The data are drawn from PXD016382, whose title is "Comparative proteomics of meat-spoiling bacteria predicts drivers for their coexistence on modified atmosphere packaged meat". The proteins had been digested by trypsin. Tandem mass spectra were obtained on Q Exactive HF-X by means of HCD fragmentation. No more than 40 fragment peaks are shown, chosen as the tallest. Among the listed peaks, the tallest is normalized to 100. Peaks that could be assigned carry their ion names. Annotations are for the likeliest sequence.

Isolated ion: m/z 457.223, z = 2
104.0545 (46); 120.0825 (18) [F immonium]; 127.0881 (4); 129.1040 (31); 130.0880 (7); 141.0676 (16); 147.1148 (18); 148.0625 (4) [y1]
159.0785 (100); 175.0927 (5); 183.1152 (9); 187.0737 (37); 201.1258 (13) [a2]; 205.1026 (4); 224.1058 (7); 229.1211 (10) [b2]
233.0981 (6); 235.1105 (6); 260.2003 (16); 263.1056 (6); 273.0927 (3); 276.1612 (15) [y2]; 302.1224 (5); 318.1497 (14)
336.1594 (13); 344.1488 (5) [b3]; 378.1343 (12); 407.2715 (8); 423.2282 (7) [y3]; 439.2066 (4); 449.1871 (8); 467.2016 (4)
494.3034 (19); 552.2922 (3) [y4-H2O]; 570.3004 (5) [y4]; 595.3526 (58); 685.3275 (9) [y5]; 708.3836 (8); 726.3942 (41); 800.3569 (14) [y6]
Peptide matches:
* LDDFFKE, high, 90%
Modifications: none | Formula: C43H60N8O14 | Calculated monoisotopic mass: 912.4229 Da | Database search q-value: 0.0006 | Neutral mass: 912.431 Da | Residues whose order the peaks leave open: none
Likely also present: DAMTSFIK, charge 2, m/z 456.73; its peaks: y1 147.1148, b2 187.0737, y2 260.2003, y3 407.2715, y4 494.3034, y5 595.3526, y6 726.3942